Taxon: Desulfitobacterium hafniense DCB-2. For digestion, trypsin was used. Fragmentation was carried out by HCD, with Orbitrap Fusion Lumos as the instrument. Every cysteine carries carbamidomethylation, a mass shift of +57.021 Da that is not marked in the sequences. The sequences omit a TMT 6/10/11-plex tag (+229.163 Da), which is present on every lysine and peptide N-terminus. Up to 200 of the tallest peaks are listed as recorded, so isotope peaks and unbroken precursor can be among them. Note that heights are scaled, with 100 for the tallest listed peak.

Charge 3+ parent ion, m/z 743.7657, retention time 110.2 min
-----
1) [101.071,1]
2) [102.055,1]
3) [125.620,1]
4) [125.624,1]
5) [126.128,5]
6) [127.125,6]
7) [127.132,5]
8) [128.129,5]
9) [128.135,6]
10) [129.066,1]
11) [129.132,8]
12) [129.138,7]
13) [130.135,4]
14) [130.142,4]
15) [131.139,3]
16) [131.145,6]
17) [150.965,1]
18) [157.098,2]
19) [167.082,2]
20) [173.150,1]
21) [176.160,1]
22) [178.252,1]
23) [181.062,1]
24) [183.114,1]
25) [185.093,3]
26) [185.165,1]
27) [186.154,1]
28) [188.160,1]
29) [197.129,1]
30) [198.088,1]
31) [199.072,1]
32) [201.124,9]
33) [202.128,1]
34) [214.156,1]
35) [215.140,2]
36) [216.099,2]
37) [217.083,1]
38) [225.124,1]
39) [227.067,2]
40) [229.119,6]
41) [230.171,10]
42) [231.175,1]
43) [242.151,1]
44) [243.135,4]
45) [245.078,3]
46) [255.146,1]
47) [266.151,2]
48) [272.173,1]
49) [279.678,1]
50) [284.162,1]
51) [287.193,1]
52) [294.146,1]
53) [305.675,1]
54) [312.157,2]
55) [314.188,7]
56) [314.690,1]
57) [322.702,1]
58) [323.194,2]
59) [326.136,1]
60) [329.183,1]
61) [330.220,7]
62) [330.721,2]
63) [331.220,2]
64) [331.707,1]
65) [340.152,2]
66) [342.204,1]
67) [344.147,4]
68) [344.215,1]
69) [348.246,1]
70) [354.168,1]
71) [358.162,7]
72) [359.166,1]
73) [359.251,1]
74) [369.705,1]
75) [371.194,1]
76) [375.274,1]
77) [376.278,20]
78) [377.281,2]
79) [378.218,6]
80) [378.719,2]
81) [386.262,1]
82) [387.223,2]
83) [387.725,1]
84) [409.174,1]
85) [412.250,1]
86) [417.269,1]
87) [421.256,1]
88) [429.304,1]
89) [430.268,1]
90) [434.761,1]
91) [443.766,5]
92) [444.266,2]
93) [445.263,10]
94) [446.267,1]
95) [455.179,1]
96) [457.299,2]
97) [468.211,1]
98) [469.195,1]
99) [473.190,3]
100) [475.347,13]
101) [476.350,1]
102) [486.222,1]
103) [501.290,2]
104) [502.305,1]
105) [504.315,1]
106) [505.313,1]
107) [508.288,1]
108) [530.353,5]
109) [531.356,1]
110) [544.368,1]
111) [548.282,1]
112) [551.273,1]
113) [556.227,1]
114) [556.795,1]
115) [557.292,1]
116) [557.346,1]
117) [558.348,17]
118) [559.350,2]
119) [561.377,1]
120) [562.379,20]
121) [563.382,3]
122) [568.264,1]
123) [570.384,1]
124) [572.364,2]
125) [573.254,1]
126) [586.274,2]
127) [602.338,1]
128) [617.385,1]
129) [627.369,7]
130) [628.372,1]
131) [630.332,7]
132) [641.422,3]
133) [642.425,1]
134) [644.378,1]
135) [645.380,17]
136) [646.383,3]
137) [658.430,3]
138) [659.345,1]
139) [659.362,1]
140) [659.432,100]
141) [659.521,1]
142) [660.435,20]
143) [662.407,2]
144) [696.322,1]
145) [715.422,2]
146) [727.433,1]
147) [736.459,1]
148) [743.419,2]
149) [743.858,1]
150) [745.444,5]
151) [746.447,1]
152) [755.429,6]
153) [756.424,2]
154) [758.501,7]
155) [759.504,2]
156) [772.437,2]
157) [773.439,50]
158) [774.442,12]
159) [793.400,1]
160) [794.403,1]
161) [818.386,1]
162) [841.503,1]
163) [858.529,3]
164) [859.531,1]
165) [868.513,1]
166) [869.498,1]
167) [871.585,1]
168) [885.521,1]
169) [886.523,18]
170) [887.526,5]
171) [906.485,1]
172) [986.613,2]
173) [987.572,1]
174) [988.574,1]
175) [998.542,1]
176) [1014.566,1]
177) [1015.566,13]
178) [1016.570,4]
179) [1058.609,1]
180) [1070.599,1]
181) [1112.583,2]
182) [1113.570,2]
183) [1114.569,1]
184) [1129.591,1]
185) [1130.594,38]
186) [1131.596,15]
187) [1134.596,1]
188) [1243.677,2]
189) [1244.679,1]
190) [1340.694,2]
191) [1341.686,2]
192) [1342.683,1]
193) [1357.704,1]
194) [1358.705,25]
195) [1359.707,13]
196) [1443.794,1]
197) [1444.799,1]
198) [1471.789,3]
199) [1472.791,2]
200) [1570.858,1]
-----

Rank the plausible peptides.
1. TNLSQLEDIDLVPSVK (0.99)

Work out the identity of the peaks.
376.28 is y1, 475.35 is y2, 562.38 is y3, 659.43 is y4, 330.22 is y4^2, 758.50 is y5, 871.59 is y6, 986.61 is y7, 445.26 is b2, 558.35 is b3, 645.38 is b4, 773.44 is b5, 886.52 is b6, 1015.57 is b7, 1130.59 is b8, 1243.68 is b9, 1358.71 is b10, 1471.79 is b11, 1570.86 is b12, 359.25 is y1-NH3, 544.37 is y3-H2O, 641.42 is y4-H2O, 627.37 is b4-H2O, 755.43 is b5-H2O, 868.51 is b6-H2O, 869.50 is b6-NH3, 998.54 is b7-NH3, 1112.58 is b8-H2O, 1113.57 is b8-NH3, 1340.69 is b10-H2O, 1341.69 is b10-NH3, 417.27 is a2, 530.35 is a3, 617.39 is a4, 745.44 is a5, 858.53 is a6, 987.57 is a7, 1443.79 is a11, 157.10 is PS-CO internal, 167.08 is PS-H2O internal, 183.11 is LS-H2O internal, 185.09 is PS internal, 197.13 is VP internal, 198.09 is SQ-H2O internal, 201.12 is LS internal, 214.16 is QL-CO internal, 215.14 is LE-CO internal, 216.10 is SQ internal, 217.08 is ED-CO internal, 225.12 is LE-H2O internal, 227.07 is ED-H2O internal, 229.12 is DI internal, 242.15 is QL internal, 243.14 is LE internal, 245.08 is ED internal, 266.15 is VPS-H2O internal, 284.16 is VPS internal, 329.18 is LSQ internal, 340.15 is LED-H2O internal, 342.20 is IDL internal, 344.15 is DID internal, 358.16 is LED internal, 371.19 is QLE internal, 473.19 is EDID internal, 486.22 is QLED internal, 101.07 is immonium Q, 102.06 is immonium E, 230.17 is whole tag, 126.13 is reporter ion, 127.13 is reporter ion, 127.13 is reporter ion, 128.13 is reporter ion, 128.14 is reporter ion, 129.13 is reporter ion, 129.14 is reporter ion, 130.14 is reporter ion, 130.14 is reporter ion, 131.14 is reporter ion, 131.15 is reporter ion, 202.13 is LS internal M+1, 231.18 is whole tag M+1, 330.72 is y4^2 M+1, 359.17 is LED internal M+1, 377.28 is y1 M+1, 446.27 is b2 M+1, 476.35 is y2 M+1, 531.36 is a3 M+1, 559.35 is b3 M+1, 563.38 is y3 M+1, 628.37 is b4-H2O M+1, 642.43 is y4-H2O M+1, 646.38 is b4 M+1, 660.44 is y4 M+1, 746.45 is a5 M+1, 759.50 is y5 M+1, 774.44 is b5 M+1, 859.53 is a6 M+1, 887.53 is b6 M+1, 988.57 is a7 M+1, 1016.57 is b7 M+1, 1114.57 is b8-NH3 M+1, 1131.60 is b8 M+1, 1244.68 is b9 M+1, 1342.68 is b10-NH3 M+1, 1359.71 is b10 M+1, 1444.80 is a11 M+1, 1472.79 is b11 M+1

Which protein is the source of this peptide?
Ferredoxin (Dhaf_3310, B8G2H8), residues 100 to 115.

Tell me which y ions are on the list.
y1, y2, y3, y4, y5, y6 and y7.

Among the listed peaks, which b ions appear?
b2, b3, b4, b5, b6, b7, b8, b9, b10, b11 and b12.